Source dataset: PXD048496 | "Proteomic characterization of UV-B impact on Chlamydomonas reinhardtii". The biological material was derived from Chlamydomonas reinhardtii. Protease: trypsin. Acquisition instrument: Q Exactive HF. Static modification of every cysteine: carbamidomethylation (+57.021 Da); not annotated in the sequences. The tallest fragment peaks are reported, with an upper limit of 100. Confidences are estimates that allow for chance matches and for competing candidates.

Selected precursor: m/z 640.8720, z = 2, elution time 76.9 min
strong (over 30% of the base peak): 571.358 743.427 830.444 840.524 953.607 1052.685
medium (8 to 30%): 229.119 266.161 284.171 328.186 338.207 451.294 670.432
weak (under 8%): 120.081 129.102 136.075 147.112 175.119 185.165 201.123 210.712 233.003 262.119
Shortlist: {"(pyro)-QLLLSAQFLHK": "confident, 99%"}
Mods: cyclisation to pyroglutamate on the N-terminus
Molecular formula: C61H97N15O15
Monoisotopic mass: 1279.7289 Da
Precursor error: +0.5 ppm
Bonds covered: 5 of 10
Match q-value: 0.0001
From protein: Protein-serine/threonine kinase (CHLRE_05g241750v5, A8I520)
Order taken from the database: Q1-L3, A6-L9
Peak identities: 120.081 (immonium F), 129.102 (y1-H2O), 147.112 (y1), 266.161 (y2-H2O), 284.171 (y2), 328.186 (y5-NH3²⁺), 338.207 (b3), 451.294 (b4), 743.427 (y6), 830.444 (y7)